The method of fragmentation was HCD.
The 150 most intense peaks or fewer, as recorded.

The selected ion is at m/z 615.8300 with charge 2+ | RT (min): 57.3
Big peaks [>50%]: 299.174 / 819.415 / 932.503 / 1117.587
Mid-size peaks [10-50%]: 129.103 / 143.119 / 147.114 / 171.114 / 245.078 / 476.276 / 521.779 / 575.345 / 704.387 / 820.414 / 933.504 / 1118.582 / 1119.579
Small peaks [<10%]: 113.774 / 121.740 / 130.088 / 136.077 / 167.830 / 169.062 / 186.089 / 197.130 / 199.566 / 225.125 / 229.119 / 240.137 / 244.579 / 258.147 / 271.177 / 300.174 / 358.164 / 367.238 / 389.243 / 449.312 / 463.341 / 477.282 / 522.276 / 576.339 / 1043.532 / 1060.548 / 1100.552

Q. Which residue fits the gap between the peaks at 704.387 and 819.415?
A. The distance between the peaks is 115.028, which fits the residue mass of aspartate (D), 115.027.

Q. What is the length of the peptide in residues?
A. Its length is 11 residues.

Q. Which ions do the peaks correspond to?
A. 147.114 is y1, 389.243 is y3, 476.276 is y4, 575.345 is y5, 704.387 is y6, 819.415 is y7, 932.503 is y8, 1117.587 is y10, 171.114 is b2, 299.174 is b3, 129.103 is y1-H2O, 130.088 is y1-NH3, 258.147 is y2-H2O, 1043.532 is y9-NH3, 521.779 is y9-H2O^2+, 1100.552 is y10-NH3, 143.119 is a2, 271.177 is a3, 186.089 is int(GQ), 229.119 is int(LD), 245.078 is int(DE), 358.164 is int(LDE), 477.282 is y4 isotope, 522.276 is y9-H2O^2+ isotope, 820.414 is y7 isotope, 933.504 is y8 isotope, 1118.582 is y10 isotope, 1119.579 is y10 2nd isotope

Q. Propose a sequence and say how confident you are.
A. IGQLDEVSLEK
Probability: 90%

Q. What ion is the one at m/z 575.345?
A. The ion observed at m/z 575.345 is y5. It represents the last 5 residues (VSLEK), charge 1+.

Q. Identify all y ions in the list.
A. y1, y3, y4, y5, y6, y7, y8 and y10.

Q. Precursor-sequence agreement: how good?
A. The theoretical value, m/z 615.8324, yields a relative error of -4.0 ppm.

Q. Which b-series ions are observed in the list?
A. b2 and b3.